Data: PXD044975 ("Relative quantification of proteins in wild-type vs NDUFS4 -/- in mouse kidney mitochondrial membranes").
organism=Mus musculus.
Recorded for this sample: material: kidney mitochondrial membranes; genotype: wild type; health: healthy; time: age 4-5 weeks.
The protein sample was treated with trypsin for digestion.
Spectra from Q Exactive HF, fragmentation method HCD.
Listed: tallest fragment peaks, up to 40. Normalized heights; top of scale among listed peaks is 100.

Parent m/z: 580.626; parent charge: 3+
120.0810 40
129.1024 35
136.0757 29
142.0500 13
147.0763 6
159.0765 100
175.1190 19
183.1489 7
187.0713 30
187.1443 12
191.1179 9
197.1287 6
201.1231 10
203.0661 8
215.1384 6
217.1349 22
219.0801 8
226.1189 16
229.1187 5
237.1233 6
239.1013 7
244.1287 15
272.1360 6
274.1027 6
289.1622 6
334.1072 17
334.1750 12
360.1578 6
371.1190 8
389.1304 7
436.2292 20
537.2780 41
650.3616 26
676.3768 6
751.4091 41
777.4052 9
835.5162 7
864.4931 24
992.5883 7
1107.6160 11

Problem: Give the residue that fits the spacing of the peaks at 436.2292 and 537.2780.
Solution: The step is 101.0488; threonine (T) has residue mass 101.0477 and matches it.

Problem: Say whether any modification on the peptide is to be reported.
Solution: Yes, list deamidation on N1.

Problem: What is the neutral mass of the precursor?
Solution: The calculation (m/z − 1.00728) × 3 returns 1738.856 Da.

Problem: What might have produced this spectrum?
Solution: N(+0.98)ASDMIDKLTLTFNR (98%)

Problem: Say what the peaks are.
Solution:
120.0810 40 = imm(F)
129.1024 35 = ?
136.0757 29 = ?
142.0500 13 = ?
147.0763 6 = ?
159.0765 100 = a2
175.1190 19 = y1
183.1489 7 = ?
187.0713 30 = b2
187.1443 12 = int. LT-CO
191.1179 9 = ?
197.1287 6 = int. LT-H2O
201.1231 10 = int. ID-CO
203.0661 8 = int. SD
215.1384 6 = int. LT
217.1349 22 = ?
219.0801 8 = ?
226.1189 16 = ?
229.1187 5 = int. ID
237.1233 6 = ?
239.1013 7 = ?
244.1287 15 = int. DK
272.1360 6 = y2-NH3
274.1027 6 = b3
289.1622 6 = y2
334.1072 17 = int. SDM
334.1750 12 = ?
360.1578 6 = int. DMI
371.1190 8 = b4-H2O
389.1304 7 = b4
436.2292 20 = y3
537.2780 41 = y4
650.3616 26 = y5
676.3768 6 = y11^2+
751.4091 41 = y6
777.4052 9 = y13^2+
835.5162 7 = ?
864.4931 24 = y7
992.5883 7 = y8
1107.6160 11 = y9

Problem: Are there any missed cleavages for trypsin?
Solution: 1 missed, following K8.